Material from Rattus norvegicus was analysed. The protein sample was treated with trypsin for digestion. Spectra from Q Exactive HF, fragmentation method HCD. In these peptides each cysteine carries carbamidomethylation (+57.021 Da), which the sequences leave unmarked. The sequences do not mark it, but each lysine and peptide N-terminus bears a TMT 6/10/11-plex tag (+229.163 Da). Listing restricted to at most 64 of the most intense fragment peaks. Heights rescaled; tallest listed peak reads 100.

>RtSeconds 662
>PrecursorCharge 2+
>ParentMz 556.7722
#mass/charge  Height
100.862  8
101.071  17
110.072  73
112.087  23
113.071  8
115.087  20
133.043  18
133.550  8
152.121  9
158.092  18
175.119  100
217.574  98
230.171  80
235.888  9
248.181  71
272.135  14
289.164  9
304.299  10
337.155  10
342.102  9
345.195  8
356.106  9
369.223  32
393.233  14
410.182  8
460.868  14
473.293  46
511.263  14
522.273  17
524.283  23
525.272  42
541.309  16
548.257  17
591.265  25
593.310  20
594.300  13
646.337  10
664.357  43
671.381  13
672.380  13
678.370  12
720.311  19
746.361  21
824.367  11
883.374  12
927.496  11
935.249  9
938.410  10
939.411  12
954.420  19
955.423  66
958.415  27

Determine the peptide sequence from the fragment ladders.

Precursor m/z 556.7722 at 2+ works out to 1111.530 Da neutral mass.

The y-ion series, read from the C-terminus, with a start of 19.018 (water plus a proton):
y1 175.119: +156.101 = R
y2 289.164: +114.045 = N
y 591.265: +302.101 = a gap (residues unknown)
y 720.311: +129.046 = E
MH+ - last y ion: 392.23 = Y with the terminal +229.16

b ions read from the N-terminal end; the starting point is a proton (1.007):
b1 393.233: +392.226 = Y with the terminal +229.16
b2 522.273: +129.040 = E
b3 593.310: +71.037 = A
b4 664.357: +71.047 = A
What is left from the last b ion to MH+ less water: 430.17 = a gap (residues unknown)

Joining the ladders at b 664.357 and y 289.164: 160.02 = C(+57.02)

The peptide assignment is YEAACNR, for which the calculated mass is 1111.528 Da.

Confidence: 99%
Annotated peaks: 112.087 (imm(R-NH3)) | 133.043 (imm(C(cam))) | 158.092 (y1-NH3) | 175.119 (y1) | 230.171 (tag ion) | 272.135 (y2-NH3) | 289.164 (y2) | 393.233 (b1) | 522.273 (b2) | 548.257 (precursor-NH3++) | 591.265 (y5) | 593.310 (b3) | 646.337 (b4-H2O) | 664.357 (b4) | 720.311 (y6) | 824.367 (b5) | 938.410 (b6)